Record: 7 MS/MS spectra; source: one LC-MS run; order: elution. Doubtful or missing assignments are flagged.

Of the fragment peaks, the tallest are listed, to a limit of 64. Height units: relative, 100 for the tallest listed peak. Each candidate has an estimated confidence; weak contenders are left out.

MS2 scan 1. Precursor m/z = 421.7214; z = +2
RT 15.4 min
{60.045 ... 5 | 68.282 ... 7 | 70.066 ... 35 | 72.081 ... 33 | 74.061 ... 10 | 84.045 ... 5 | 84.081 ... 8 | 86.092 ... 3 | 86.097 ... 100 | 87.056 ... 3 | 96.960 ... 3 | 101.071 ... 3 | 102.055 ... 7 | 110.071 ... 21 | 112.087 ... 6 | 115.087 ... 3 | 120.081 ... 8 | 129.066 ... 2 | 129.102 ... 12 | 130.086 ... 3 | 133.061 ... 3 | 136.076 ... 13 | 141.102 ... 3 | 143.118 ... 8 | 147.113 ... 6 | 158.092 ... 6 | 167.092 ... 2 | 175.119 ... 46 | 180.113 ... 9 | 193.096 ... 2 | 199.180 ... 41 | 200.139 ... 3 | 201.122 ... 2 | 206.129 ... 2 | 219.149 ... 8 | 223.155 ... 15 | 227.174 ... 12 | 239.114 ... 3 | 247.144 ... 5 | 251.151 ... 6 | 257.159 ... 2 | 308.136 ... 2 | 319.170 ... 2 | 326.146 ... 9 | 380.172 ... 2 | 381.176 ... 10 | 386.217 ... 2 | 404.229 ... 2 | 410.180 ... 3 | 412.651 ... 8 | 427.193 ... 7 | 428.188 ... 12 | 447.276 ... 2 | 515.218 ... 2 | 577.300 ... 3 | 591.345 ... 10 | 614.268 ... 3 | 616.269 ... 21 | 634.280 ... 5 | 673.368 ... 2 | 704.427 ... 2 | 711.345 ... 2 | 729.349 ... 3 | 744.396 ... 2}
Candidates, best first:
1. LLTSHTGN	70%
Fragment assignments: 133.06: y1 | 428.19: y4 | 515.22: y5 | 616.27: y6 | 729.35: y7 | 227.17: b2 | 410.18: y4-H2O | 711.35: y7-H2O | 199.18: a2 | 308.14: internal-TSH-H2O | 326.15: internal-TSH | 427.19: internal-TSHT | 60.05: immonium S | 74.06: immonium T | 86.10: immonium L/I | 87.06: immonium N | 110.07: immonium H

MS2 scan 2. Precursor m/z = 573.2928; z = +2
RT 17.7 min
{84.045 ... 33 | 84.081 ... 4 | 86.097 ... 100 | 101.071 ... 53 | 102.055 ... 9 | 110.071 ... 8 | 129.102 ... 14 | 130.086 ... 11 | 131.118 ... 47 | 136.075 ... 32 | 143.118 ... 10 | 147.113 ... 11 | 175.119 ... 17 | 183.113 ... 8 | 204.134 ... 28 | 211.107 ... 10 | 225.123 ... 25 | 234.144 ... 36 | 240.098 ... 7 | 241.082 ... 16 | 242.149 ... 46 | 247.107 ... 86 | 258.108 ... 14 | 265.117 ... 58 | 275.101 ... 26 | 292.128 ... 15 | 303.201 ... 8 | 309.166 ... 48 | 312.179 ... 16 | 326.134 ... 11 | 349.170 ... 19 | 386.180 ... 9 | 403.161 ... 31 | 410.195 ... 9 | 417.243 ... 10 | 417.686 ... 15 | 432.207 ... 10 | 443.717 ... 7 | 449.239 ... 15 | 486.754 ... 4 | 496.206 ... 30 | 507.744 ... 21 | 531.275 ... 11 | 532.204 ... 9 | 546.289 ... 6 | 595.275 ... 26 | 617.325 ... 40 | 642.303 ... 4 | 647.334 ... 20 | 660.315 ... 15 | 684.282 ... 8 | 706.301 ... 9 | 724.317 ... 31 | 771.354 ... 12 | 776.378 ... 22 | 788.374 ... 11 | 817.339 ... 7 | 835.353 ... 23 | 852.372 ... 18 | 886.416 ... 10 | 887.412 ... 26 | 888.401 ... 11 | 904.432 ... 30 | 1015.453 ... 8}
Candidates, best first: unknown

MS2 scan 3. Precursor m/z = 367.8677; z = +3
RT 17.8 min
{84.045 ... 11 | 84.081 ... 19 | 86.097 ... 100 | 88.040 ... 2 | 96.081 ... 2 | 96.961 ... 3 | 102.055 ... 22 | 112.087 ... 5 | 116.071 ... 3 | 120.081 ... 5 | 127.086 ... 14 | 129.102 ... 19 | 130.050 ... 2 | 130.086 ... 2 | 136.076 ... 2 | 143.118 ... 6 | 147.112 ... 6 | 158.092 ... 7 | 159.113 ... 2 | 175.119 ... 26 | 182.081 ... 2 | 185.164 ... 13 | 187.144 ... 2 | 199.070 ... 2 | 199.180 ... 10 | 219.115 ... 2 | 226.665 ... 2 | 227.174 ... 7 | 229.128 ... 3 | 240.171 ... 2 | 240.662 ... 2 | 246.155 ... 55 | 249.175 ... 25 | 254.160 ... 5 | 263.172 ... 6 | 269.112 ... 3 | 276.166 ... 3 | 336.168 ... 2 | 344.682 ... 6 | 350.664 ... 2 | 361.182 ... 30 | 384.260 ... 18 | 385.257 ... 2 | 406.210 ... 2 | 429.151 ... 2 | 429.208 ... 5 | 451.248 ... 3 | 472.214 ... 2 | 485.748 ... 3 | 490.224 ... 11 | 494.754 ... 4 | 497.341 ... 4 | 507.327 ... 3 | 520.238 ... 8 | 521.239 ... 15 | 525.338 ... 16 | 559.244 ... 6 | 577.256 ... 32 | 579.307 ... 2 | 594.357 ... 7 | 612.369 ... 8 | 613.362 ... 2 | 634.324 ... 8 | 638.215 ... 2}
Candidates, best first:
1. ELQLKEDAR	40%
Fragment assignments: 175.12: y1 | 246.16: y2 | 361.18: y3 | 490.22: y4 | 612.37: b5 | 158.09: y1-NH3 | 229.13: y2-NH3 | 472.21: y4-H2O | 594.36: b5-H2O | 102.06: a1 | 84.05: immonium E-H2O | 84.08: immonium K-NH3 | 86.10: immonium L/I | 88.04: immonium D | 112.09: immonium R-NH3

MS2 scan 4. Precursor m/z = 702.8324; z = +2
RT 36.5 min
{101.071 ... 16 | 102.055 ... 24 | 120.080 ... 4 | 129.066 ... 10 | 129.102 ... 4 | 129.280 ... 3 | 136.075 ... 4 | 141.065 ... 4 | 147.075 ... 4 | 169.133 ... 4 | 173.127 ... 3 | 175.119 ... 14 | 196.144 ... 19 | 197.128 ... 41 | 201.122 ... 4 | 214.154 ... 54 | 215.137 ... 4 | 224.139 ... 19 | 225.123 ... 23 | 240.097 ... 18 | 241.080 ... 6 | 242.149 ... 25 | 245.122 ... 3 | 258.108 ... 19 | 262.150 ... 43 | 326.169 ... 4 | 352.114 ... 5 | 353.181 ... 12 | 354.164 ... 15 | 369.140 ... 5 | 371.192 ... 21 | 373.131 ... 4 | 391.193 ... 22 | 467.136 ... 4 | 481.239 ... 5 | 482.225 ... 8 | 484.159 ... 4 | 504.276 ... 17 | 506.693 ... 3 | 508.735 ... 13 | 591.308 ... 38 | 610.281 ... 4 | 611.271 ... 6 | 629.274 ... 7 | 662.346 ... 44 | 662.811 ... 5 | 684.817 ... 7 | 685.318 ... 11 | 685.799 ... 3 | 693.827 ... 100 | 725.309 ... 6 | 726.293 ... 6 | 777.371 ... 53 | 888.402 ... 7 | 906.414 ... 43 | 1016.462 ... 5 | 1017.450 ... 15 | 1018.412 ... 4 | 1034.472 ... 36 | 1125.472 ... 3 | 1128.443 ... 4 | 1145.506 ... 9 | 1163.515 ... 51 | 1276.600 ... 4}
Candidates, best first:
1. QLEQEN[Deamidated]ASLESR	99%
PTMs: deamidation on N6; Elemental formula: C56H93N17O25; Precursor mass error: -1.9 ppm; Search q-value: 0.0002
Fragment assignments: 175.12: y1 | 262.15: y2 | 391.19: y3 | 504.28: y4 | 591.31: y5 | 662.35: y6 | 777.37: y7 | 906.41: y8 | 1034.47: y9 | 1163.52: y10 | 1276.60: y11 | 242.15: b2 | 371.19: b3 | 245.12: y2-NH3 | 888.40: y8-H2O | 1016.46: y9-H2O | 1017.45: y9-NH3 | 508.74: y9-H2O²⁺ | 1145.51: y10-H2O | 224.14: b2-H2O | 225.12: b2-NH3 | 353.18: b3-H2O | 354.16: b3-NH3 | 481.24: b4-H2O | 482.23: b4-NH3 | 610.28: b5-H2O | 611.27: b5-NH3 | 725.31: b6-H2O | 726.29: b6-NH3 | 101.07: a1 | 214.15: a2 | 693.83: parent-H2O²⁺ | 173.13: internal-SL-CO | 201.12: internal-SL | 240.10: internal-EQ-H2O | 258.11: internal-EQ | 373.13: internal-QEN[Deamidated] | 102.06: immonium E

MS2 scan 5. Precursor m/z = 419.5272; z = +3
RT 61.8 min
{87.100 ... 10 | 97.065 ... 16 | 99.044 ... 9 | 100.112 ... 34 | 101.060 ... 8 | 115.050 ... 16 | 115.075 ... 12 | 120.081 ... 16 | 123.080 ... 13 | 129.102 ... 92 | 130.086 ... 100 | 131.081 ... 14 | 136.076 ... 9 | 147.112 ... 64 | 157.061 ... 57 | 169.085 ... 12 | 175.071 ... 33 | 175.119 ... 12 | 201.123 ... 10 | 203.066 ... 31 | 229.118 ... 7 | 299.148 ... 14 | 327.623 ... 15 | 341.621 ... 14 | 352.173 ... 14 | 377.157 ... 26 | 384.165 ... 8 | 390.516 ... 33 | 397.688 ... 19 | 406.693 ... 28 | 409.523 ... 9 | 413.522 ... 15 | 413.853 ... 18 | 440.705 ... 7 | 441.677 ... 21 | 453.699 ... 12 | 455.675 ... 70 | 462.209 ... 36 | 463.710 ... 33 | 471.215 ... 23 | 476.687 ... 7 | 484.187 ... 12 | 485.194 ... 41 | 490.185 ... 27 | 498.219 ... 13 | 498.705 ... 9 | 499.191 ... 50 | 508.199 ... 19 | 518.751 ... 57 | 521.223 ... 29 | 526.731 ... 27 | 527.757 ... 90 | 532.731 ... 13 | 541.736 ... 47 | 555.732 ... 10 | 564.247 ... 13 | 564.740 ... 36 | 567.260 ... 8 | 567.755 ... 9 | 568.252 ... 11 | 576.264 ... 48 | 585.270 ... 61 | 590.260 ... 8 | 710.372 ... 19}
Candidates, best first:
1. SDLEAQVESLK + a calcium ion in place of two protons (+37.947 Da) (site open)	25%
Fragment assignments: 147.11: y1 | 471.22: y8²⁺ | 527.76: y9²⁺ | 352.17: y9³⁺ | 585.27: y10²⁺ | 390.52: y10³⁺ | 203.07: b2 | 129.10: y1-H2O | 130.09: y1-NH3 | 462.21: y8-H2O²⁺ | 518.75: y9-H2O²⁺ | 576.26: y10-H2O²⁺ | 175.07: a2 | 413.52: parent-H2O³⁺ | 413.85: parent-NH3³⁺

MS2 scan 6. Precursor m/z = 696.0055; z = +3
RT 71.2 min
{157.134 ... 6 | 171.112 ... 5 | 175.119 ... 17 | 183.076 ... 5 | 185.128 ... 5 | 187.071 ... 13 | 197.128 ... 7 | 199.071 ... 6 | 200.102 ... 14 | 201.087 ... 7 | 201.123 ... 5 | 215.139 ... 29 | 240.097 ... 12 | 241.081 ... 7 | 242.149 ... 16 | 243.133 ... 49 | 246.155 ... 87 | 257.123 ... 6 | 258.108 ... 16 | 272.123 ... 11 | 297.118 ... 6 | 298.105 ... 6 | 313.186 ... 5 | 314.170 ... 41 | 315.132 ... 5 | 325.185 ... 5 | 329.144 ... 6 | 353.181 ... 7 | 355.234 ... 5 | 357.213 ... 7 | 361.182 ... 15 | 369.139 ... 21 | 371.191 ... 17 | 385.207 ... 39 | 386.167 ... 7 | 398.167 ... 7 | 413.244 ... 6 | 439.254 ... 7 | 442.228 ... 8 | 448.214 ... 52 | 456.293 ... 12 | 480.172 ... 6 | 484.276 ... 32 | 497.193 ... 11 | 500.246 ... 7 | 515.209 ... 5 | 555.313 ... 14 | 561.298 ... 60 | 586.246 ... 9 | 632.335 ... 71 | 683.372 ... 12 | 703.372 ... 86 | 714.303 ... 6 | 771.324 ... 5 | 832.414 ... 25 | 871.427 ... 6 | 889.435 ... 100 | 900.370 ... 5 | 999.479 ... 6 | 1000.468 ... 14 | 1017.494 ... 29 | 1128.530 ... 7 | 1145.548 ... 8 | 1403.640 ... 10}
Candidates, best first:
1. LEAAVAE[Carbamidomethyl]AEQQGEAALSDAR	50%
2. LEAAVAEAE[Carbamidomethyl]QQGEAALSDAR	20%
Fragment assignments for the leading candidate: 175.12: y1 | 246.16: y2 | 361.18: y3 | 448.21: y4 | 561.30: y5 | 632.34: y6 | 703.37: y7 | 832.41: y8 | 889.44: y9 | 1017.49: y10 | 1145.55: y11 | 243.13: b2 | 314.17: b3 | 385.21: b4 | 484.28: b5 | 555.31: b6 | 871.43: y9-H2O | 999.48: y10-H2O | 1000.47: y10-NH3 | 500.25: y10-H2O²⁺ | 1128.53: y11-NH3 | 215.14: a2 | 357.21: a4 | 157.13: internal-AL-CO | 171.11: internal-AV | 183.08: internal-EA-H2O | 185.13: internal-AL | 187.07: internal-GE | 201.09: internal-EA | 201.12: internal-LS | 240.10: internal-AE[Carbamidomethyl]-H2O | 242.15: internal-AAV | 257.12: internal-QQ | 258.11: internal-AE[Carbamidomethyl] | 272.12: internal-EAA | 297.12: internal-QGE-H2O | 313.19: internal-AAVA | 315.13: internal-QGE | 329.14: internal-AE[Carbamidomethyl]A | 371.19: internal-EAAV | 386.17: internal-EQQ | 515.21: internal-E[Carbamidomethyl]AEQ

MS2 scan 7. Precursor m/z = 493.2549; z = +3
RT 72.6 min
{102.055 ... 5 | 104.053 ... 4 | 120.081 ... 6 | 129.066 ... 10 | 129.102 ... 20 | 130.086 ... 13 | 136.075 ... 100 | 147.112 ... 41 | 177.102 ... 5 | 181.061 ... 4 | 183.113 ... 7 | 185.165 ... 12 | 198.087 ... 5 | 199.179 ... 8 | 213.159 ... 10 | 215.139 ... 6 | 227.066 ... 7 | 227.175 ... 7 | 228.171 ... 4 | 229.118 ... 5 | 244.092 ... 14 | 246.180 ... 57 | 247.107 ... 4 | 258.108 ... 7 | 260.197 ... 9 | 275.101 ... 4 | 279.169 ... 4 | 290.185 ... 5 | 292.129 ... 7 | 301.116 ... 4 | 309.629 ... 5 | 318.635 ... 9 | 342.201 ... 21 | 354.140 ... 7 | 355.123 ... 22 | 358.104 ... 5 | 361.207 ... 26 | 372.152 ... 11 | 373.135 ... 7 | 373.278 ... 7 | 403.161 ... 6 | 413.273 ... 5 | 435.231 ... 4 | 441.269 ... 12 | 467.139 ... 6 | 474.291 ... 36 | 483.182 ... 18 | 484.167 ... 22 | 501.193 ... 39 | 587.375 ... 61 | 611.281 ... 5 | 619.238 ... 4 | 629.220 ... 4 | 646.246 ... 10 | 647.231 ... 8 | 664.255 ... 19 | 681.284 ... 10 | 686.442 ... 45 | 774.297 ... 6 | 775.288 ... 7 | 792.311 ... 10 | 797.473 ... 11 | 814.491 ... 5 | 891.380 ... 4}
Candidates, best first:
1. QN[Deamidated]QEYQVLLDVK	99%
PTMs: deamidation on N2; Elemental formula: C65H104N16O23; Precursor mass error: -2.1 ppm; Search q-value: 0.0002
Fragment assignments: 147.11: y1 | 246.18: y2 | 361.21: y3 | 474.29: y4 | 587.38: y5 | 686.44: y6 | 244.09: b2 | 372.15: b3 | 501.19: b4 | 664.26: b5 | 792.31: b6 | 891.38: b7 | 129.10: y1-H2O | 130.09: y1-NH3 | 228.17: y2-H2O | 797.47: y7-NH3 | 227.07: b2-NH3 | 354.14: b3-H2O | 355.12: b3-NH3 | 483.18: b4-H2O | 484.17: b4-NH3 | 646.25: b5-H2O | 647.23: b5-NH3 | 774.30: b6-H2O | 775.29: b6-NH3 | 185.17: internal-VL-CO | 199.18: internal-LL-CO | 213.16: internal-VL | 227.18: internal-LL | 229.12: internal-LD | 258.11: internal-QE | 292.13: internal-YQ | 342.20: internal-LLD | 373.14: internal-N[Deamidated]QE | 441.27: internal-VLLD | 102.06: immonium E | 136.08: immonium Y

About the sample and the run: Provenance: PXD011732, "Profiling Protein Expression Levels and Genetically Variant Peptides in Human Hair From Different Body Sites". Origin (species): Homo sapiens. Hair shafts were rinsed and heated overnight in sodium dodecanoate buffer with dithioerythritol, alkylated with iodoacetamide, and detergent was removed by ethyl acetate extraction; trypsin digestion; nanoLC-MS/MS on a Q Exactive Orbitrap. The enzyme used for digestion was trypsin. Acquired on Q Exactive with HCD.